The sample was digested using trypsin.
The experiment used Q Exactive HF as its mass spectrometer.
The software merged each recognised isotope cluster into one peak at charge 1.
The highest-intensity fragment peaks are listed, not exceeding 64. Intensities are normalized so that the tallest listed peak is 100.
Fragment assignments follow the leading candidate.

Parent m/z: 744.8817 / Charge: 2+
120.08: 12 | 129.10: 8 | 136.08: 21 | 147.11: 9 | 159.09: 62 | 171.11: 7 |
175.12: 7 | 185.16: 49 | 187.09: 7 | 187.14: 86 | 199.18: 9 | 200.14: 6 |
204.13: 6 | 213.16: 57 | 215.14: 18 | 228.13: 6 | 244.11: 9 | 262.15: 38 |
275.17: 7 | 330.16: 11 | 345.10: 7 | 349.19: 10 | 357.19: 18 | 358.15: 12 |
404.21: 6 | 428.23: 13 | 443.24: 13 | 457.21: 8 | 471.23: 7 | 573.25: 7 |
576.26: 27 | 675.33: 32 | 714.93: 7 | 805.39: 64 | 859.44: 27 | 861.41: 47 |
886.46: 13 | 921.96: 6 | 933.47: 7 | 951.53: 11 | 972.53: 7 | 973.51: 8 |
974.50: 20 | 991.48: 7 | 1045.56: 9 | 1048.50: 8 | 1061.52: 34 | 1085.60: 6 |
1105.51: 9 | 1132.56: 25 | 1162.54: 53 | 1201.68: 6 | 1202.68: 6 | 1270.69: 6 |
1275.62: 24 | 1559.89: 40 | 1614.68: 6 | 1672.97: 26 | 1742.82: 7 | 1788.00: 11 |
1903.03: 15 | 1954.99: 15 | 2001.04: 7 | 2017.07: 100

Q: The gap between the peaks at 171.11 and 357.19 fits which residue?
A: Gap 186.08: tryptophan (W), residue mass 186.08.

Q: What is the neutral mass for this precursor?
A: (m/z − 1.00728) × 2 = 1487.749 Da.

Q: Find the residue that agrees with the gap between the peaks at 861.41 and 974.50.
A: The residue matching the gap of 113.09 is leucine or isoleucine (L/I), residue mass 113.08.

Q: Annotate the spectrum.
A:
- 147.11: y1 +K
- 204.13: y2 +G
- 275.17: y3 +A
- 404.21: y4 +E
- 576.26: y6 +GD
- 675.33: y7 +V
- 861.41: y8 +W
- 974.50: y9 +L
- 1061.52: y10 +S
- 1132.56: y11 +A
- 171.11: b2 +LG
- 357.19: b3 +W
- 428.23: b4 +A
- 129.10: y1-H2O
- 159.09: imm(W)

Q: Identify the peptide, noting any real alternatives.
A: LGWASLWVGDEAGK
Conf.: 0.90

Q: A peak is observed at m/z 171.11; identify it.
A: At m/z 171.11 the ion is b2, which denotes the first 2 residues (LG), charge 1+.

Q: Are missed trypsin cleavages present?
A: No missed sites.

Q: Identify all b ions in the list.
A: b2, b3 and b4.

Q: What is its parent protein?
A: Outer envelope pore protein 37, chloroplastic (OEP37, O80565), residues 294 to 307 (shared; other genes: 1).